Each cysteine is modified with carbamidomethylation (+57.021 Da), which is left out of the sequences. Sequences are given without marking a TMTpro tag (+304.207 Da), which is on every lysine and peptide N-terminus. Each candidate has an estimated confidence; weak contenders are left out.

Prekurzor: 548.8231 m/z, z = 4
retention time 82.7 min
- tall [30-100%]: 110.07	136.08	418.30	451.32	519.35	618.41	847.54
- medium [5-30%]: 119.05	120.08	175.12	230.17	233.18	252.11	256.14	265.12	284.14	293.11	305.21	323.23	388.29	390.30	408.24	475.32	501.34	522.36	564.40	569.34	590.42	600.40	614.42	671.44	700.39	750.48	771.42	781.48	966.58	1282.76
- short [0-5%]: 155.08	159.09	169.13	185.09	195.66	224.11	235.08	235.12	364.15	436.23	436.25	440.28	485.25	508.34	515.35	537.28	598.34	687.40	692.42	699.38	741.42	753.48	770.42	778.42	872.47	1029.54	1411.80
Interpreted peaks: {"136.08": "immonium Y", "418.30": "b1", "451.32": "y1", "847.54": "y4", "519.35": "b2", "110.07": "immonium H", "618.41": "b3", "564.40": "y2", "501.34": "b2-18", "305.21": "whole tag", "390.30": "a1", "750.48": "y3", "600.40": "b3-18", "590.42": "a3", "265.12": "internal YE-28", "293.11": "internal YE", "252.11": "internal NH", "781.48": "b4", "1282.76": "y8", "284.14": "internal PW", "256.14": "internal PW-28", "224.11": "internal NH-28", "235.12": "internal HP", "159.09": "immonium W", "753.48": "a4", "1411.80": "y9", "364.15": "internal YEA", "436.23": "internal ALNH"}
Likeliest peptide: ITVYEALNHPWLK (prob. 99%)
PTMs: only the fixed ones
Formula: C92[13C]14H164N20[15N]4O25
Error: -0.8 ppm
Bonds covered: 9 of 12
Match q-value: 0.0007
Source protein: Peripheral plasma membrane protein CASK (Cask, Q62915)
Residues: 265-277
Taxon: Rattus norvegicus
Stretches of unproven order: A6-H9
Another precursor seems to contribute: LPVGTTATLYFR/3 at m/z 548.32, with y1 175.12, y3 485.25, b2 515.35, y4 598.34, b3 614.42, b4 671.44, y5 699.38, y6 770.42, y9 1029.54

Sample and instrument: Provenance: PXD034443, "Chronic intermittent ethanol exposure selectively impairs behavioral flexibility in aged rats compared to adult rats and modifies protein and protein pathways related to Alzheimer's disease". organism=Rattus norvegicus. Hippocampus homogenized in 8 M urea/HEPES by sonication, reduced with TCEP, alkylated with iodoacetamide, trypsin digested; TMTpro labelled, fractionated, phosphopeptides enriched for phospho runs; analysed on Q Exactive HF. Peptides were generated by digestion with trypsin. The mass spectrometer was Q Exactive HF.